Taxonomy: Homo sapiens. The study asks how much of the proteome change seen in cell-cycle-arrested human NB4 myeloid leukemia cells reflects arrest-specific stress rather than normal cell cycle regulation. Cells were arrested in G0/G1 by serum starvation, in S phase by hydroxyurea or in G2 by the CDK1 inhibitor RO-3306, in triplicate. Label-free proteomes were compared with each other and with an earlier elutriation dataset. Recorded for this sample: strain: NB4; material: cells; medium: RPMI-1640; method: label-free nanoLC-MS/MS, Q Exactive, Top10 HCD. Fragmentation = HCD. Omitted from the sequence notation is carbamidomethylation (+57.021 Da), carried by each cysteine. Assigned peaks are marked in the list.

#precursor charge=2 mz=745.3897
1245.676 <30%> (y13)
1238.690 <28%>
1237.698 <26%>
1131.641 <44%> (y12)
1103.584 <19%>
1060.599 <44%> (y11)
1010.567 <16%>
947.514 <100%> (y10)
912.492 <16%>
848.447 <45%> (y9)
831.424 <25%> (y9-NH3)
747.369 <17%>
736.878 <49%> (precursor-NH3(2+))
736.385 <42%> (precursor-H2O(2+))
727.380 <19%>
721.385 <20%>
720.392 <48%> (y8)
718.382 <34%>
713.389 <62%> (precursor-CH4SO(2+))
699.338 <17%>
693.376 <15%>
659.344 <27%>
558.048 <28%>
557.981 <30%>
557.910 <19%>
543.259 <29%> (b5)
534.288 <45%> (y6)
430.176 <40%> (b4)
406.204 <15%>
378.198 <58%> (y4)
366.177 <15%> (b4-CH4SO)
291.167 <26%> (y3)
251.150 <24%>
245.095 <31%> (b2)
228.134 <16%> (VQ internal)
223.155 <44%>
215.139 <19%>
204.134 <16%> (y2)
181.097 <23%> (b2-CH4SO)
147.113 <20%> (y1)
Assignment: M(+15.99)PNAIVQSVGVSSGK
Posterior probability: 99%
PTMs: oxidation on M1
Molecular formula: C62H108N18O22S
Error: +2.8 ppm
Explained intensity: 65%
Backbone bonds with an ion: 11 of 14
Protein's organism: Homo sapiens
Order taken from the database: M1-P2, S8-V9, G10-V11